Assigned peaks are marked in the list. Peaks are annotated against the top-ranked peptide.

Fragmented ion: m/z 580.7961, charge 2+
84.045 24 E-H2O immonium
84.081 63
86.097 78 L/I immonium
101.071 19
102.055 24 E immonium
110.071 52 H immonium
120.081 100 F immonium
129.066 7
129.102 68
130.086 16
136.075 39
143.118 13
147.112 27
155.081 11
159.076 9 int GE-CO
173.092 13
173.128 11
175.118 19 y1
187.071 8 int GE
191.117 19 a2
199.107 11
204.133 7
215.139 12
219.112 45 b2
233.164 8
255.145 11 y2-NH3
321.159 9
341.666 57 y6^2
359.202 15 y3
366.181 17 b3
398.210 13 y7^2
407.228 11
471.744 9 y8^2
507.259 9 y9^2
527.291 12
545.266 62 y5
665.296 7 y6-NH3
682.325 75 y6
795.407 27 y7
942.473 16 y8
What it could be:
1. FAFIHGESPR, probability 0.99
Modifications: none; Chemical formula: C54H77N15O14; Monoisotopic mass: 1159.5774 Da; Cleavages seen: 7 of 9; Residues whose order the peaks leave open: G6-E7, S8-P9

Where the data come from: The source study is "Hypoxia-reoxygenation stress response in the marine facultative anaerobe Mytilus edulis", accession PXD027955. The sample originates from Mytilus edulis. Experimental condition: material: digestive gland mitochondria; extract: phosphoprotein enrichment; treatment: hypoxia-reoxygenation (10 min anoxia, 15 min reoxygenation). Protease used: trypsin. Acquired on Q Exactive.